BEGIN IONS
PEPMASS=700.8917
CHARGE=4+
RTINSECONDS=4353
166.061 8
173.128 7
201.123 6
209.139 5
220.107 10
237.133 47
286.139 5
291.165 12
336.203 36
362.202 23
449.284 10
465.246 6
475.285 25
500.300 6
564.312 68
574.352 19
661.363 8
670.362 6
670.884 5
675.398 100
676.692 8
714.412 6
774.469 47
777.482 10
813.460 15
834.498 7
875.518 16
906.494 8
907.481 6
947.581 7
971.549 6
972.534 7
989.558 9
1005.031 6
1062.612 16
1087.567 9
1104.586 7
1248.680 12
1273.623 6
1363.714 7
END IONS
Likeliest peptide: VHVIDPPKIILDGLDADNTVTVIAGSK
Conf.: very strong, 99%
Other contenders: none
Modifications: none | Molecular formula: C125H210N32O40 | Error: -0.2 ppm | Backbone bonds with an ion: 16 of 26 | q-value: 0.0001 | From protein: Myosin-binding protein C, slow-type (Mybpc1, A0A571BEN1) | Location: 503-529 | Taxon: Mus musculus | Measured neutral mass: 2799.538 Da
Interpreted peaks: 675.398 [y7], 564.312 [b5], 237.133 [b2], 774.469 [y8], 336.203 [b3], 475.285 [y5], 362.202 [y4], 574.352 [y6], 875.518 [y9], 813.460 [b15^2], 291.165 [y3], 449.284 [b4], 1087.567 [y11-17], 989.558 [y10], 906.494 [b17^2], 661.363 [b6], 972.534 [y10-17], 173.128 [int(TV-28)], 1104.586 [y11], 201.123 [int(TV)], 500.300 [b9^2], 465.246 [int(HVID)], 1273.623 [y13-17], 1005.031 [b19-18^2], 971.549 [y10-18], 209.139 [a2], 286.139 [int(LDG)]

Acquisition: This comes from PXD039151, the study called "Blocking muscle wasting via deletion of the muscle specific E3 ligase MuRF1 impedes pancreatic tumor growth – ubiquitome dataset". Organism of origin: Mus musculus. Tibialis anterior muscles pooled per group (3-6 mice), proteins extracted and trypsin digested, diGly (K-ε-GG) peptides enriched with the PTMScan Ubiquitin Remnant Motif kit, LC-MS/MS on Orbitrap Fusion Lumos. Enzyme used for proteolysis: trypsin. Note that the data were acquired on Orbitrap Fusion Lumos with HCD fragmentation.